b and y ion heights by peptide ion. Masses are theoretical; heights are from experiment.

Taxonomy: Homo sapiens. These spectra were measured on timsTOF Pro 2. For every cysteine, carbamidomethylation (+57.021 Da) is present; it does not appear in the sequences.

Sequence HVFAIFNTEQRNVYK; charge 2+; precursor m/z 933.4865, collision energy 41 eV
(310.176,65.2) y2
(523.287,78.0) y4
(568.324,57.6) b5
(715.393,20.3) b6
(807.447,66.9) y6
(829.436,68.7) b7
(936.490,7.6) y7
(1037.537,100.0) y8
(1059.526,42.4) b9
(1151.580,60.2) y9
(1298.649,36.5) y10
(1343.686,31.3) b11
(1411.733,9.3) y11
(1482.770,90.7) y12
(1556.797,16.9) b13
(1629.838,44.1) y13

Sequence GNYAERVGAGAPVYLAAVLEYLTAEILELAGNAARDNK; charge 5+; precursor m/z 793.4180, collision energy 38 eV
(703.347,71.1) b14^2
(792.921,62.5) y15^2
(795.407,75.0) b16^2
(830.926,100.0) b17^2
(845.422,19.5) y8
(847.406,51.6) b8
(899.987,72.7) y17^2
(1046.501,57.0) b11
(1102.582,71.1) y20^2
(1152.116,64.1) y21^2
(1158.586,28.9) y11
(1187.634,61.7) y22^2
(1685.882,22.7) y16

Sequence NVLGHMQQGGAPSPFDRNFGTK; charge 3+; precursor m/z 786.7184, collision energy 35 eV
(214.119,81.2) b2
(305.182,57.7) y3
(384.224,58.4) b4
(452.250,37.6) y4
(483.235,71.1) b9^2
(521.283,57.7) b5
(541.275,71.1) y9^2
(547.264,36.2) b11^2
(633.317,100.0) y11^2
(652.324,59.1) b6
(722.394,24.2) y6
(853.916,79.2) y16^2
(908.441,60.4) b8
(919.436,32.9) y17^2
(953.952,50.3) b18^2
(965.462,36.2) b9
(1016.476,68.5) y19^2
(1027.487,55.0) b19^2
(1055.997,77.8) b20^2
(1073.018,6.7) y20^2
(1081.542,32.2) y9
(1093.521,20.1) b11
(1106.521,68.5) b21^2
(1168.575,26.2) y10
(1265.627,28.9) y11
(1450.707,6.0) y14

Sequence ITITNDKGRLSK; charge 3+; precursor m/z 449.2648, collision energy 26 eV
(215.139,2.9) b2
(234.145,2.9) y2
(280.679,2.2) y5^2
(328.223,2.2) b3
(344.727,5.3) y6^2
(347.229,3.5) y3
(393.721,2.8) b7^2
(402.240,1.8) y7^2
(422.232,1.1) b8^2
(429.271,2.4) b4
(459.262,3.9) y8^2
(500.283,2.2) b9^2
(503.330,2.1) y4
(509.786,55.0) y9^2
(543.314,2.0) b5
(556.825,1.8) b10^2
(560.352,16.6) y5
(566.328,18.9) y10^2
(600.341,2.8) b11^2
(616.852,100.0) y11^2
(658.341,1.9) b6
(688.446,22.3) y6
(786.436,1.1) b7
(803.473,8.2) y7
(917.516,15.3) y8
(999.558,1.9) b9
(1018.564,5.1) y9
(1131.648,1.7) y10